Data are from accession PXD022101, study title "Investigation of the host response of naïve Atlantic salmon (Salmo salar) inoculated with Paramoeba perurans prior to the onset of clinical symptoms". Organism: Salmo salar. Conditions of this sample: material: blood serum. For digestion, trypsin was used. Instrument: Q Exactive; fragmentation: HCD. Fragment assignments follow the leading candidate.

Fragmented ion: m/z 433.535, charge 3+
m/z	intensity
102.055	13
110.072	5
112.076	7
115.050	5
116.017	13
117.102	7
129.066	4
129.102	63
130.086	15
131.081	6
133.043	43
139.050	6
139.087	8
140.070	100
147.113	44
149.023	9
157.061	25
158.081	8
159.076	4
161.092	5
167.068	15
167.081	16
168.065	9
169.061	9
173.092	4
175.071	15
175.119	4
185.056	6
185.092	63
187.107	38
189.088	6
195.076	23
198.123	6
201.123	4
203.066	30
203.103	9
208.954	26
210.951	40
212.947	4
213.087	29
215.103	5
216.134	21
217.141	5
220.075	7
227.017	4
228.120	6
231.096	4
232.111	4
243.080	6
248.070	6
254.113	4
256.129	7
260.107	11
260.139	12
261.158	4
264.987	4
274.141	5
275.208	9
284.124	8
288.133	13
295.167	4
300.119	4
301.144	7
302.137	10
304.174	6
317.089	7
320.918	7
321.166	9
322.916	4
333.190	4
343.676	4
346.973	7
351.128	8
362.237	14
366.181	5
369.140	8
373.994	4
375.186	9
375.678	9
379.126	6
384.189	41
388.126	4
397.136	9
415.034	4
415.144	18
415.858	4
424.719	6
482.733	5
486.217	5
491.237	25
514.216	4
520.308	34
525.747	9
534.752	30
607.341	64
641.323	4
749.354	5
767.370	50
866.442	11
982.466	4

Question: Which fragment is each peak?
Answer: 102.055 -> a1, 129.102 -> y1-H2O, 130.086 -> y1-NH3, 133.043 -> immonium C(cam), 147.113 -> y1, 203.103 -> a2, 213.087 -> b2-H2O, 217.141 -> y4^2+, 231.096 -> b2, 275.208 -> y2, 284.124 -> int(SDV-H2O), 295.167 -> y6-H2O^2+, 300.119 -> b3-H2O, 302.137 -> int(SDV), 304.174 -> y6^2+, 362.237 -> y3, 375.186 -> y7-H2O^2+, 375.678 -> y7-NH3^2+, 384.189 -> y7^2+, 415.144 -> b4-H2O, 424.719 -> y8-H2O^2+, 491.237 -> y9^2+, 514.216 -> b5-H2O, 520.308 -> y5, 525.747 -> y10-H2O^2+, 534.752 -> y10^2+, 607.341 -> y6, 749.354 -> y7-H2O, 767.370 -> y7, 866.442 -> y8

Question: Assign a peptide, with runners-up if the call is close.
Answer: ETSDVC[+57.0215]SSASKK, 99%

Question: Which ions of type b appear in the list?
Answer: b2.